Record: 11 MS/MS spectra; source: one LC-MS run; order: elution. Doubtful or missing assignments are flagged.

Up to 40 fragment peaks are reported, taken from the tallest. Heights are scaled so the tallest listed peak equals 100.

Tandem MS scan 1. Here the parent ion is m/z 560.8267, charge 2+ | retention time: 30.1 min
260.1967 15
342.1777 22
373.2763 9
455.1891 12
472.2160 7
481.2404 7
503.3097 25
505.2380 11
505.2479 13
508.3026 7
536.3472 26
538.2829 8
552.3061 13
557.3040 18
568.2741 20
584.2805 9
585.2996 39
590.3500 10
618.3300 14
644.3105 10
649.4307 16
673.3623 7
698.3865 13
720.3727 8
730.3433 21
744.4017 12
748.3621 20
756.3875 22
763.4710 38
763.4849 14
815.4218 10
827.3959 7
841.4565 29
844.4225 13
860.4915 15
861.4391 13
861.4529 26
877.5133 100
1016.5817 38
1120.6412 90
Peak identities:
* 260.20 = y2 +LK
* 373.28 = y3 +I
* 536.35 = y4 +Y
* 649.43 = y5 +I
* 763.47 = y6 +N
* 877.51 = y7 +N
* 503.31 = y8++ +K
* 472.22 = b4
* 585.30 = b5 +I
* 748.36 = b6 +Y
* 861.45 = b7 +I
* 860.49 = y7-NH3
* 455.19 = b4-NH3
* 568.27 = b5-NH3
* 730.34 = b6-H2O
* 844.42 = b7-NH3
* 557.30 = a5
* 720.37 = a6
* 552.31 = parent-NH3++
* 1120.64 = parent
* 342.18 = int(NNI)
* 505.24 = int(NNIY)
Peptide candidates: {"DKNNIYILK": 0.99}
Formula: C51H85N13O15
Bond coverage: 7 of 8
Order taken from the database: L8-K9

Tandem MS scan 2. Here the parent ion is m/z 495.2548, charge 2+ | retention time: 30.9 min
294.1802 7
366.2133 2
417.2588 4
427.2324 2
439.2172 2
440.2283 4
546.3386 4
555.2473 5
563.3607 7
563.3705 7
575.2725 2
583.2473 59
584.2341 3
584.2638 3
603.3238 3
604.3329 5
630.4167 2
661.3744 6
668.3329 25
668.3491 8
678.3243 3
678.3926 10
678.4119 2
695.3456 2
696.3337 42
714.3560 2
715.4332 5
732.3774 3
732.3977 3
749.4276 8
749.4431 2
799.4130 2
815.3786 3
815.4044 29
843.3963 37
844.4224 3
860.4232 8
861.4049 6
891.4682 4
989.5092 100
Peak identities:
* 294.18 = y2 +FK
* 563.37 = y4 +RL
* 678.39 = y5 +D
* 749.43 = y6 +A
* 583.25 = b5
* 696.33 = b6 +L
* 843.40 = b7 +F
* 546.34 = y4-NH3
* 661.37 = y5-NH3
* 732.40 = y6-NH3
* 366.21 = y6-H2O++
* 678.32 = b6-H2O
* 555.25 = a5
* 668.33 = a6
* 815.40 = a7
* 989.51 = parent
* 417.26 = int(RLF)
Peptide candidates: {"(-17.03)-QEADRLFK": 0.99}
Formula: C44H68N12O14
Bond coverage: 6 of 7
Order taken from the database: Q1-E2

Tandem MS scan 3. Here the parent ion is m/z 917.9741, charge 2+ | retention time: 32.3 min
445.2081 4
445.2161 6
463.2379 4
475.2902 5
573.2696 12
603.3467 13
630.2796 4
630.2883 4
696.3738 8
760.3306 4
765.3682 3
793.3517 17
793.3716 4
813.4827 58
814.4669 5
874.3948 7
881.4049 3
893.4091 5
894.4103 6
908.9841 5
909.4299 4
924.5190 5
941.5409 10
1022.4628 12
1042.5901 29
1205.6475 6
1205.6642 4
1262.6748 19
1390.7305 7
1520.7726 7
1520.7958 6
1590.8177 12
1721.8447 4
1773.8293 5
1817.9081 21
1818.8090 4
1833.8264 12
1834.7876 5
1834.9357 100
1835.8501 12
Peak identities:
* 475.29 = y4
* 603.35 = y5 +Q
* 813.48 = y7 +PI
* 941.54 = y8 +Q
* 1042.59 = y9 +T
* 1205.65 = y10 +Y
* 1262.67 = y11 +G
* 1390.73 = y12 +Q
* 1590.82 = y14 +AE
* 1721.84 = y15 +M
* 445.21 = b4
* 573.27 = b5 +Q
* 630.29 = b6 +G
* 793.35 = b7 +Y
* 894.41 = b8 +T
* 1022.46 = b9 +Q
* 924.52 = y8-NH3
* 1834.94 = parent
Peptide candidates: {"LMAEQGYTQPIQQTVK": 0.99}
Formula: C80H131N21O26S
Bond coverage: 10 of 15
Order taken from the database: A3-E4, P10-I11, Q13-K16

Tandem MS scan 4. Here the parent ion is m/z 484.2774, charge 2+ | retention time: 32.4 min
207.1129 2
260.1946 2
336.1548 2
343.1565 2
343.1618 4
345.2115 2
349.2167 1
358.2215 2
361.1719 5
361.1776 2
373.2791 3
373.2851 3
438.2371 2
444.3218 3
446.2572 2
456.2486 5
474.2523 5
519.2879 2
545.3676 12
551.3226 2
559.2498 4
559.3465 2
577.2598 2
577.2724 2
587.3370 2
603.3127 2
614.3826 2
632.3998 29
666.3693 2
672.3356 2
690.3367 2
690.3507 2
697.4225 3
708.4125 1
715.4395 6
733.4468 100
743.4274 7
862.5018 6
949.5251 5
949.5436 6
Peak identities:
* 260.19 = y2 +LK
* 373.28 = y3 +I
* 444.32 = y4 +A
* 545.37 = y5 +T
* 632.40 = y6 +S
* 733.45 = y7 +T
* 336.15 = b3 +SFT
* 614.38 = y6-H2O
* 715.44 = y7-H2O
* 358.22 = y7-H2O++
* 862.50 = y8-H2O
* 577.26 = b6-H2O
* 690.35 = b7-H2O
* 207.11 = a2
* 361.17 = int(TSTA)
Peptide candidates: {"SFTSTAILK": 0.99}
Formula: C44H74N10O14
Bond coverage: 6 of 8
Order taken from the database: S1-F2, L8-K9

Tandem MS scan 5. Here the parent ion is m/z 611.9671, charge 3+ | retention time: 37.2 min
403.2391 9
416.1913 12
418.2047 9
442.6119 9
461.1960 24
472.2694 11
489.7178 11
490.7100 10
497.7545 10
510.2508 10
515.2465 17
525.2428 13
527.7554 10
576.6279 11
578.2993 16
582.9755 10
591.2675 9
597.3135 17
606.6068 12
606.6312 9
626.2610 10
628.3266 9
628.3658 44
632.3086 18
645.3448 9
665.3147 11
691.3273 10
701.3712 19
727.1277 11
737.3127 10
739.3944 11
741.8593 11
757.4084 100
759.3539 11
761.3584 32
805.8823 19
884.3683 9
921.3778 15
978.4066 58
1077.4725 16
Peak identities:
* 472.27 = y4
* 628.37 = y6 +GV
* 757.41 = y7 +E
* 632.31 = b5
* 761.36 = b6 +E
* 921.38 = b7 +C(+57.02)
* 461.20 = b7++
* 978.41 = b8 +G
* 489.72 = b8++
* 1077.47 = b9 +V
* 739.39 = y7-H2O
Peptide candidates: {"NDRVFEC(+57.02)GVEGVDLPK": 0.90}
Formula: C78H124N22O27S
Bond coverage: 7 of 15
Order taken from the database: N1-F5, G11-V12, D13-K16

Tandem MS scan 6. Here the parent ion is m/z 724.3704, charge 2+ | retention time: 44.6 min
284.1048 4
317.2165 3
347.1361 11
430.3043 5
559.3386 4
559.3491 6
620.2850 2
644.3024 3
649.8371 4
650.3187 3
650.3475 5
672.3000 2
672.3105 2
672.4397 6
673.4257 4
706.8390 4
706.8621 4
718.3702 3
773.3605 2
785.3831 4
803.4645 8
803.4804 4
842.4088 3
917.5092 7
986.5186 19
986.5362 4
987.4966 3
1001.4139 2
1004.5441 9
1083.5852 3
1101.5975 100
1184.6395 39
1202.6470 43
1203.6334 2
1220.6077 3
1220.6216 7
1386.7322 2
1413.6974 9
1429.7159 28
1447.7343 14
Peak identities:
* 317.22 = y3 +GIK
* 430.30 = y4 +L
* 559.35 = y5 +E
* 672.44 = y6 +L
* 803.46 = y7 +M
* 917.51 = y8 +N
* 1004.54 = y9 +S
* 1101.60 = y10 +P
* 1202.65 = y11 +T
* 347.14 = b3 +MNT
* 986.54 = y9-H2O
* 1083.59 = y10-H2O
* 1184.64 = y11-H2O
* 649.84 = y12-H2O++
* 1001.41 = b9-NH3
* 1447.73 = parent
* 672.30 = int(PSNMLE)
Peptide candidates: {"MNTPSNMLELGIK": 0.99}
Formula: C61H106N16O20S2
Bond coverage: 9 of 12
Order taken from the database: M1-N2, G11-K13

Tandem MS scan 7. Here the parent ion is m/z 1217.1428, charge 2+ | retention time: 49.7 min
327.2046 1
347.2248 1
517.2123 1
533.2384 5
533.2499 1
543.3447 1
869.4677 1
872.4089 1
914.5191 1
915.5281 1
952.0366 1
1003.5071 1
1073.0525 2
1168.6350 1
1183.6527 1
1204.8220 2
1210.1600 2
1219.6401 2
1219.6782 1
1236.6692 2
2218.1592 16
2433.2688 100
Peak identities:
* 347.22 = y3 +TVK
* 543.34 = y5 +PV
* 914.52 = y9
* 2218.16 = y21
* 533.24 = b5
* 872.41 = b8 +PIE
* 915.53 = y9 iso1
Peptide candidates: {"TNPGYPIEYSAVNIGSNLPVTVK": 0.90}
Formula: C110H173N27O35
Bond coverage: 6 of 22
Order taken from the database: T1-N2, P3-Y5, P6-E8, Y9-I14, G15-L18, P19-V20, T21-K23

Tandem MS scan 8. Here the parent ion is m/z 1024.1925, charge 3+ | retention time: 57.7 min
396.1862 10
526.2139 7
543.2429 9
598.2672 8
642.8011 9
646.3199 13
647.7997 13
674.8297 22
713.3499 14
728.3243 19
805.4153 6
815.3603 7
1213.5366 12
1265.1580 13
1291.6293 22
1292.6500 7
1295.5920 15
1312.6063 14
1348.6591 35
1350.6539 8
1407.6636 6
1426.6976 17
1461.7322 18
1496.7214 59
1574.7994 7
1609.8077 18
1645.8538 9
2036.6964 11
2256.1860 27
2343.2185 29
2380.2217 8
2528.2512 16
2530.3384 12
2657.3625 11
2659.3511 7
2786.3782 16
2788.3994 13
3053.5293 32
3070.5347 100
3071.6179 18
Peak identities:
* 1291.63 = y13
* 646.32 = y13++
* 1348.66 = y14 +G
* 674.83 = y14++
* 1461.73 = y15 +I
* 1574.80 = y16 +I
* 1645.85 = y17 +A
* 2256.19 = y23
* 2343.22 = y24 +S
* 2657.36 = y28
* 2786.38 = y29 +E
* 543.24 = b5
* 728.32 = b8 +GGA
* 815.36 = b9 +S
* 1213.54 = b13
* 1312.61 = b14 +V
* 1496.72 = b16 +LA
* 1609.81 = b17 +I
* 396.19 = b4-H2O
* 526.21 = b5-NH3
* 1295.59 = b14-NH3
* 1407.66 = b15-H2O
* 3070.53 = parent
Peptide candidates: {"QGVEEGGASPVDSVLAIIGPAGTDVSNMGSKK": 0.90}
Formula: C129H216N36O48S
Bond coverage: 12 of 31
Order taken from the database: Q1-V3, G6-A8, P10-S13, P20-K32

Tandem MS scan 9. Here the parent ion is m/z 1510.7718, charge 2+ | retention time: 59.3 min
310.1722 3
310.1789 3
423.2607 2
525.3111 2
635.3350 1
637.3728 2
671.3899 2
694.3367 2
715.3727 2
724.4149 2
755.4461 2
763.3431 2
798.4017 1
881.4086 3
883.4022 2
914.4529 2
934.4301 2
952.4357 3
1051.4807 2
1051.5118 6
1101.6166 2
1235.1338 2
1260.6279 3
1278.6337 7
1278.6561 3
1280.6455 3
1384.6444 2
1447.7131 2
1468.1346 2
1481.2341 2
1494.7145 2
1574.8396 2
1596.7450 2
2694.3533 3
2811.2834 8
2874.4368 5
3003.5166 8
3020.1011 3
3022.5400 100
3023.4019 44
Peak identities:
* 310.18 = y2 +YK
* 423.26 = y3 +I
* 724.41 = y6 +SIT
* 1574.84 = y14
* 881.41 = b10
* 952.44 = b11 +A
* 1051.51 = b12 +V
* 1278.63 = b14 +NI
* 2874.44 = b29
* 934.43 = b11-H2O
* 1260.63 = b14-H2O
* 2694.35 = b28-NH3
Peptide candidates: {"GSFTATGASTAVNIPAPTGMTSLYSITIYK": 0.90}
Formula: C135H214N32O44S
Bond coverage: 9 of 29
Order taken from the database: G1-T10, N13-I14, P15-A16, P17-Y24, S25-T27

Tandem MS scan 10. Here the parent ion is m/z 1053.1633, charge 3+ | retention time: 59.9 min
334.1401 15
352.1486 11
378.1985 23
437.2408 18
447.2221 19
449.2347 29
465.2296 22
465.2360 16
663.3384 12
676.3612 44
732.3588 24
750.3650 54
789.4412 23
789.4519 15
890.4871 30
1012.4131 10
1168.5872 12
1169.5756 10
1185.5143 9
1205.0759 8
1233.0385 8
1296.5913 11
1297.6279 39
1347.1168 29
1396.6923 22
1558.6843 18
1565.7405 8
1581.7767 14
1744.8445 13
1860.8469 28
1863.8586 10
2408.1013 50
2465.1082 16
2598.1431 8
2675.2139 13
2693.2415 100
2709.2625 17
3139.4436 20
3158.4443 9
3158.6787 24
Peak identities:
* 378.20 = y4
* 449.23 = y5 +A
* 676.36 = y7 +NI
* 789.44 = y8 +I
* 890.49 = y9 +T
* 1168.59 = y11 +DY
* 1297.63 = y12 +E
* 1396.69 = y13 +V
* 1581.78 = y15 +GQ
* 1744.84 = y16 +Y
* 2408.10 = y22
* 2693.24 = y25 +PTS
* 1347.12 = y25++
* 352.15 = b3 +YST
* 465.24 = b4 +L
* 663.34 = b6 +PT
* 750.37 = b7 +S
* 1860.85 = b17
* 2709.26 = b24
* 437.24 = y9-NH3++
* 2675.21 = y25-H2O
* 334.14 = b3-H2O
* 447.22 = b4-H2O
* 732.36 = b7-H2O
* 1558.68 = b14-H2O
* 2465.11 = b22-NH3
Peptide candidates: {"YSTLPTSPC(+57.02)GTFTYGQVEDYTINIASSGK": 0.99}
Formula: C139H209N33O49S
Bond coverage: 14 of 28
Order taken from the database: Y1-T3, P5-T6, P8-T13, G15-Q16, D19-Y20, N23-I24, S26-K29

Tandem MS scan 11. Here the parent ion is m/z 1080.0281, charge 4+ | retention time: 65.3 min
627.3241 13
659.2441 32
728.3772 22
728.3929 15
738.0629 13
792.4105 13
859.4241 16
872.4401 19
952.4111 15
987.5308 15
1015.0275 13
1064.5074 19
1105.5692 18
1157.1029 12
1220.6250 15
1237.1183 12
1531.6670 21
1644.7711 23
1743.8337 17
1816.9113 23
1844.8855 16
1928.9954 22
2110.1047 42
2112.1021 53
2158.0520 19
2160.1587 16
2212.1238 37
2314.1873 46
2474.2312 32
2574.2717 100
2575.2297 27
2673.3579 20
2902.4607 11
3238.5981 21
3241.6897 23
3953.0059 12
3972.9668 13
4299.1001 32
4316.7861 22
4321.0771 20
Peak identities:
* 2212.12 = y20
* 738.06 = y20+++
* 1157.10 = y21++ +T
* 1237.12 = y22++ +C(+57.02)
* 2574.27 = y23 +T
* 2673.36 = y24 +V
* 659.24 = b6
* 952.41 = b9 +PPV
* 1531.67 = b14
* 1644.77 = b15 +I
* 1743.83 = b16 +V
* 1844.89 = b17 +T
* 1929.00 = y35-NH3++
* 3953.01 = y36-H2O
Peptide candidates: {"C(+57.02)DAPNTPPVLTSYDIVTC(+57.02)TTPFDLTALHTNSMPADVILR": 0.60, "another sequence or form": 0.40}

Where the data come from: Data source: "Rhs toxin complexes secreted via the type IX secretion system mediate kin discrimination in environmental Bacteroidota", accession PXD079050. The sample was taken from Chryseobacterium nematophagum. The sample: material: culture supernatant (secreted proteins); genotype: wild type; time: overnight culture; extract: TCA precipitation. Digestion enzyme: trypsin. MS/MS acquired on timsTOF HT.